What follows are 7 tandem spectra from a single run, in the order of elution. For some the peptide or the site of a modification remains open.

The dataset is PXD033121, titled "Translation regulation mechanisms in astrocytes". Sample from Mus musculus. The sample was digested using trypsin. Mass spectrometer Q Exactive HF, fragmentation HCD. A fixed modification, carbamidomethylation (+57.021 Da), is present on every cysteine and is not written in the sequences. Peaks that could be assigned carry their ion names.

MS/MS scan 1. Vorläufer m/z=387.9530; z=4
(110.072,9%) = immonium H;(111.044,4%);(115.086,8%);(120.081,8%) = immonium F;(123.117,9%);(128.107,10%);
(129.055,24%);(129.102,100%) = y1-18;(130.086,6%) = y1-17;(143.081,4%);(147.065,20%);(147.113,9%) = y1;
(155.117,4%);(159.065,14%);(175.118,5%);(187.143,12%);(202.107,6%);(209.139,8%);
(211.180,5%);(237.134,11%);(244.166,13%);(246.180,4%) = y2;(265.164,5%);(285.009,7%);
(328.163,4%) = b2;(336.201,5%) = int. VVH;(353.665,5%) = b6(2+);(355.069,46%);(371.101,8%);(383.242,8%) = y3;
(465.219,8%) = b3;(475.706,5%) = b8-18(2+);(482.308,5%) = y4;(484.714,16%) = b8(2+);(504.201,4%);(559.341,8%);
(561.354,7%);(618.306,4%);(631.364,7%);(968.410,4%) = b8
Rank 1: (+42.01)-ERHPGSFDVVHVK
Est. probability: 0.70

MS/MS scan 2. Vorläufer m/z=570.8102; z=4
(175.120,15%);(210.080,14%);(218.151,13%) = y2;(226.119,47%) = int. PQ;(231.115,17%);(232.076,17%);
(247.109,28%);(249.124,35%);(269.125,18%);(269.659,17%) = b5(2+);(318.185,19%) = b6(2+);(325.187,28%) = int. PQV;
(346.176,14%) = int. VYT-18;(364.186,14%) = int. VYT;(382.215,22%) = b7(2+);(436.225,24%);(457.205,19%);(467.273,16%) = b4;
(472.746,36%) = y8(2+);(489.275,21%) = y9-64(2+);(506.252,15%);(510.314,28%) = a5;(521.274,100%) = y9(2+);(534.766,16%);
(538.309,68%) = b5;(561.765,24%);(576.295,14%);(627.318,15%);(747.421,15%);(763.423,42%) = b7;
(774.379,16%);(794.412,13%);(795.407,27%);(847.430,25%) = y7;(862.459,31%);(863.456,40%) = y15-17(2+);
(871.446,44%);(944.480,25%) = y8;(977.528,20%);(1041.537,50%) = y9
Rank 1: (+27.99)-GRPKAPQVYTIPPPKEQM(+15.99)AK
Est. probability: 0.30
Could also be: GRPK(+27.99)APQVYTIPPPKEQM(+15.99)AK (confidence 0.05)
The fragments leave the site open.

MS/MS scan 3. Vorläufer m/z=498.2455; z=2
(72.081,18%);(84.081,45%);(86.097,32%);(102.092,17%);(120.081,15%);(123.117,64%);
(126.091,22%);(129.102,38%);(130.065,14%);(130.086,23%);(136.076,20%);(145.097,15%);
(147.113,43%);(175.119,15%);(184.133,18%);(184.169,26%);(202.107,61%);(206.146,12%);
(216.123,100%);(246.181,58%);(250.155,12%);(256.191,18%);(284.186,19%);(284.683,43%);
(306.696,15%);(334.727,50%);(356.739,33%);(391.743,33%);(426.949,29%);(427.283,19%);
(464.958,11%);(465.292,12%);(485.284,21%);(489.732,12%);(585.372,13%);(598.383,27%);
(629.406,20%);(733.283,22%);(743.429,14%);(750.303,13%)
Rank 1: unknown

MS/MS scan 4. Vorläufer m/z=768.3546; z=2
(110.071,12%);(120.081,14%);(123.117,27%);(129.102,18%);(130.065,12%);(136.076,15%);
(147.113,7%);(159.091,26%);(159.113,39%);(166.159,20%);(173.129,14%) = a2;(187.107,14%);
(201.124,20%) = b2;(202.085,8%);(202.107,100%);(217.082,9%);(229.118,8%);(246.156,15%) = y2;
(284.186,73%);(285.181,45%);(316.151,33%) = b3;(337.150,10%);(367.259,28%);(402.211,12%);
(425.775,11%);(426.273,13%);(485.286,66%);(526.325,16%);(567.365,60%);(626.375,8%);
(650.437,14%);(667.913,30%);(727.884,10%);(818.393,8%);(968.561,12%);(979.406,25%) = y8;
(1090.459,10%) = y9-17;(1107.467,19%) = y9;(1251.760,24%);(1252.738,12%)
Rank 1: SLDIQCEQ(+0.98)LSDAR
Est. probability: 0.50
Could also be: SLDIQ(+0.98)CEQLSDAR (confidence 0.05)
The fragments leave the site open.

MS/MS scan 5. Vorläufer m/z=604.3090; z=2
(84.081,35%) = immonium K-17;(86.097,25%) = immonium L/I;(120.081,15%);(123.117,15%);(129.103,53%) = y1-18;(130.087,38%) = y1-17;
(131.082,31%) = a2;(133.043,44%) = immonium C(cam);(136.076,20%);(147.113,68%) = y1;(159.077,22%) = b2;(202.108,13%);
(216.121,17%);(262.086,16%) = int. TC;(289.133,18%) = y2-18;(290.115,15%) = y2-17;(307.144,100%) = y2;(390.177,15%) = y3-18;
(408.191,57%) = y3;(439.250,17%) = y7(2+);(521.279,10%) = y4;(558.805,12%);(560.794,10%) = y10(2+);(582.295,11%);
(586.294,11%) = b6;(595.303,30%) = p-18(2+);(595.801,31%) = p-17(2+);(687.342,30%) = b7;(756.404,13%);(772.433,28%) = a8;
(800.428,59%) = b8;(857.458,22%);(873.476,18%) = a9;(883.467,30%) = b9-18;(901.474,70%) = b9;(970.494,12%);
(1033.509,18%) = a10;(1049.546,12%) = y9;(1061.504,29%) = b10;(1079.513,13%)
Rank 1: SAGDRVTITCK
Est. probability: 0.99
Modified residues: only the fixed ones | Calculated mass: 1206.6027 Da

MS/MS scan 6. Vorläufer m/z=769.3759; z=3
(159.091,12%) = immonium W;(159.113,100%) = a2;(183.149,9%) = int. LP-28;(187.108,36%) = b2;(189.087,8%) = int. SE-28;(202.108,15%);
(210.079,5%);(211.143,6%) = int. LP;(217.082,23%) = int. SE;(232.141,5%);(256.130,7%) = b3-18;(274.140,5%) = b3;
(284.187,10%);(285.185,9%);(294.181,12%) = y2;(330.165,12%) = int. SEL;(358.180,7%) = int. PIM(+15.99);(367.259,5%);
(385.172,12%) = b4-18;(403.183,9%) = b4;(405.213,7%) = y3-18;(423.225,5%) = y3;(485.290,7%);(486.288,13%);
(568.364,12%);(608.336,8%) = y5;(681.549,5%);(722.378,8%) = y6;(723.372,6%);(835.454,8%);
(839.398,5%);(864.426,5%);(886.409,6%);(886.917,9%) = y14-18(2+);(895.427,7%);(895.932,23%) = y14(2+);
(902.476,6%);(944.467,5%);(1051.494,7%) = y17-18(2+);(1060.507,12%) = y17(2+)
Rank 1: SVSELPIM(+15.99)HQDW(+31.99)LNGKEFK
Est. probability: 0.75

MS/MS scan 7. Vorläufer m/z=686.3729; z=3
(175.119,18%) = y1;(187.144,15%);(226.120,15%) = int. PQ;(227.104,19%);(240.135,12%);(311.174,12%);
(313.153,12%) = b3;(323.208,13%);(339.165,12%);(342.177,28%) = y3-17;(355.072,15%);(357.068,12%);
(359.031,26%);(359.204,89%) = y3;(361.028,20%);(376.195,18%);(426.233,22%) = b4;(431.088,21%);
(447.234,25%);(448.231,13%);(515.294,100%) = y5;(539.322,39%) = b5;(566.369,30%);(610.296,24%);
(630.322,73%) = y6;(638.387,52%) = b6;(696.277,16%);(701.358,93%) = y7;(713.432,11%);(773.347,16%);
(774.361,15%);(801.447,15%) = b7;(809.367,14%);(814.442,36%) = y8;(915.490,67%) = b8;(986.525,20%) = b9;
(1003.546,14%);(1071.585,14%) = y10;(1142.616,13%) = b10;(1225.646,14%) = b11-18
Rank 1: SPQLLVYNAK(+27.99)TLADGVPSR
Est. probability: 0.90
Modified residues: formylation on K10 | Calculated mass: 2056.0953 Da